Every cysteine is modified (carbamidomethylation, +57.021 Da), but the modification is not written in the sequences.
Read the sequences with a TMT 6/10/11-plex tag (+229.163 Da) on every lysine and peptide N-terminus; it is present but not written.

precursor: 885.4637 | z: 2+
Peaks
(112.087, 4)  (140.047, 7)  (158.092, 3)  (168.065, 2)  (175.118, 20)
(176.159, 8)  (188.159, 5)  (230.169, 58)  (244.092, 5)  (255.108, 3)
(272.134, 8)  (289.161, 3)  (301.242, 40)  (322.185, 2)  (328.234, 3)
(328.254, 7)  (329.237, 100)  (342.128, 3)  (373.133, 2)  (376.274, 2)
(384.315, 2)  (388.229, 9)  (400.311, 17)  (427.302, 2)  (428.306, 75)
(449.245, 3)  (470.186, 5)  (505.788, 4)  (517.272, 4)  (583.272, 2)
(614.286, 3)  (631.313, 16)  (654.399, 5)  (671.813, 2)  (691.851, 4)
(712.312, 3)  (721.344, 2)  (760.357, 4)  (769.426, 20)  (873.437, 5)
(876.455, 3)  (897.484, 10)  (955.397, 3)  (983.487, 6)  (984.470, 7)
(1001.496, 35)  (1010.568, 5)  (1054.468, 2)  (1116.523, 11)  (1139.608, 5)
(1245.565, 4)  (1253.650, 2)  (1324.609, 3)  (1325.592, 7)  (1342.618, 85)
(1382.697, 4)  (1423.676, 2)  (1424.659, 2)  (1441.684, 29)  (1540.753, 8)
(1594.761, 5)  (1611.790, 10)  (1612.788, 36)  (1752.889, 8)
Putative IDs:
1) VVPEDQLENEVNR [very high, 99%]
Modified residues: only the fixed ones
Molecular formula: C72[13C]4H125N20[15N]O27
Calculated mass: 1768.9158 Da
Mass error: -1.7 ppm
Bond coverage: 12 of 12
Protein's organism: Nematostella vectensis
Order not fixed by the main ion series: none
Ions assigned: 112.087 imm. R-NH3; 158.092 y(1)-NH3; 175.118 y(1); 230.169 whole tag; 244.092 int(DQ); 272.134 y(2)-NH3; 289.161 y(2); 301.242 a(1); 329.237 b(1); 342.128 int(PED); 373.133 int(EDQ); 388.229 y(3); 400.311 a(2); 428.306 b(2); 470.186 int(PEDQ); 517.272 y(4); 583.272 int(PEDQL); 614.286 y(5)-NH3; 631.313 y(5); 654.399 b(4); 671.813 y(11)^2+; 712.312 int(PEDQLE); 721.344 y(12)^2+; 760.357 y(6); 769.426 b(5); 873.437 y(7); 876.455 parent-H2O^2+; 897.484 b(6); 983.487 y(8)-H2O; 984.470 y(8)-NH3; 1001.496 y(8); 1010.568 b(7); 1116.523 y(9); 1139.608 b(8); 1245.565 y(10); 1253.650 b(9); 1324.609 y(11)-H2O; 1325.592 y(11)-NH3; 1342.618 y(11); 1382.697 b(10); 1423.676 y(12)-H2O; 1424.659 y(12)-NH3; 1441.684 y(12)

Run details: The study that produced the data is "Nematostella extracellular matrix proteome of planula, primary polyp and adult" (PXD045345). The origin of the sample is Nematostella vectensis. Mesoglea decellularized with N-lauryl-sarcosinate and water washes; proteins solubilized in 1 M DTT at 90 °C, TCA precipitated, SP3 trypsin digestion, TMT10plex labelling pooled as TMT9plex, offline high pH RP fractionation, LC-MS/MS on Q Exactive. Sample details: material: decellularized mesoglea (extracellular matrix). Protein digestion was performed with trypsin. Mass spectrometer: Q Exactive.